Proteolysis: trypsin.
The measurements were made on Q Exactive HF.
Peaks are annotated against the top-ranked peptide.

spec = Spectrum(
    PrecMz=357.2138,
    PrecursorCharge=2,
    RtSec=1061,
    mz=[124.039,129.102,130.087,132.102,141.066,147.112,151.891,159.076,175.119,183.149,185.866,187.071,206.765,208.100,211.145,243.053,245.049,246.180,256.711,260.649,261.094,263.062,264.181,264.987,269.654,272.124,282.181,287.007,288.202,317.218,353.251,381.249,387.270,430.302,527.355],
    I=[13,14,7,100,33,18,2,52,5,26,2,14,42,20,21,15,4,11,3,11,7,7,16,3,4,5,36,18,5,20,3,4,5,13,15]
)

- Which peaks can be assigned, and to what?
  129.102	y1-H2O
130.087	y1-NH3
147.112	y1
159.076	a2
187.071	b2
246.180	y2
264.181	y5^2+
282.181	internal PIA
317.218	y3
381.249	internal PIAV
430.302	y4
527.355	y5

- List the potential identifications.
  GEPIAVK
Certainty: 0.99
Close rivals: none found

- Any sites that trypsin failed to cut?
  The peptide contains none.

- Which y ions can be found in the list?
  y1, y2, y3, y4 and y5.

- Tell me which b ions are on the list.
  b2.

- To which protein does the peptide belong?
  Large ribosomal subunit protein uL5 (rpl5, Q8U012), residues 73 to 79.